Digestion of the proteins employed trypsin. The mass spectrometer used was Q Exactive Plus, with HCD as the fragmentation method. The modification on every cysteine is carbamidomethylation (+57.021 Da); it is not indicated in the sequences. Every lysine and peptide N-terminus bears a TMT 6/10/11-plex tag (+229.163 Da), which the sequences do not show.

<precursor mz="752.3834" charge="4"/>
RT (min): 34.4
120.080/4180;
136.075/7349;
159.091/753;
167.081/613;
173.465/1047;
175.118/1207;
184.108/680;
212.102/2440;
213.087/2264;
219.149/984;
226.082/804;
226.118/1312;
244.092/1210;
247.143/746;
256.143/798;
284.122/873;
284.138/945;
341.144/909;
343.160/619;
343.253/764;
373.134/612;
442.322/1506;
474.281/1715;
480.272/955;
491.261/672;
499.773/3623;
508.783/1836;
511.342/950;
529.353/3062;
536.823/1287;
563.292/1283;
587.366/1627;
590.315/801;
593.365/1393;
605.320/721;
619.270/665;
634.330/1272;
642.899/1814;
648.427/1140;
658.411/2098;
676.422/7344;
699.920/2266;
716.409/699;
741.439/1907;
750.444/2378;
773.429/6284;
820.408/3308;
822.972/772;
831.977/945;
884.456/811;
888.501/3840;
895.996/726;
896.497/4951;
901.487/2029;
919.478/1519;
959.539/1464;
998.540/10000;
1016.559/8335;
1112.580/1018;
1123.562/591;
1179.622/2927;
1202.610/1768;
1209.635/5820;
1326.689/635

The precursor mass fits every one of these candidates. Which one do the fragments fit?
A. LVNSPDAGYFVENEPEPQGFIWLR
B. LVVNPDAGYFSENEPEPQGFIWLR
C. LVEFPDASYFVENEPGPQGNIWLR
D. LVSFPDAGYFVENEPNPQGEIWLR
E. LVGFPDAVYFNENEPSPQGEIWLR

Select D (LVSFPDAGYFVENEPNPQGEIWLR). How many b and y ions does each candidate match? 7 for A, 7 for B, 5 for C, 20 for D and 10 for E.

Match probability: 99%
Fragment assignments: Imm-F at 120.080; Imm-Y at 136.075; Imm-W at 159.091; y1 at 175.118; internal PN-CO at 184.108; internal PN at 212.102; internal PD at 213.087; internal FV-CO at 219.149; internal EN-H2O at 226.082; internal PQ at 226.118; internal EN at 244.092; internal FV at 247.143; internal PDA at 284.122; internal NEP at 341.144; internal VEN at 343.160; b1 at 343.253; internal ENE at 373.134; b2 at 442.322; y3 at 474.281; y8-NH3²⁺ at 491.261; y8²⁺ at 499.773; b3-H2O at 511.342; b3 at 529.353; y4 at 587.366; y10²⁺ at 605.320; a4 at 648.427; b4-H2O at 658.411; b4 at 676.422; y5 at 716.409; y6 at 773.429; y7-NH3 at 884.456; b6 at 888.501; y7 at 901.487; b7 at 959.539; y8 at 998.540; b8 at 1016.559; y9 at 1112.580; b9 at 1179.622; y10 at 1209.635; b10 at 1326.689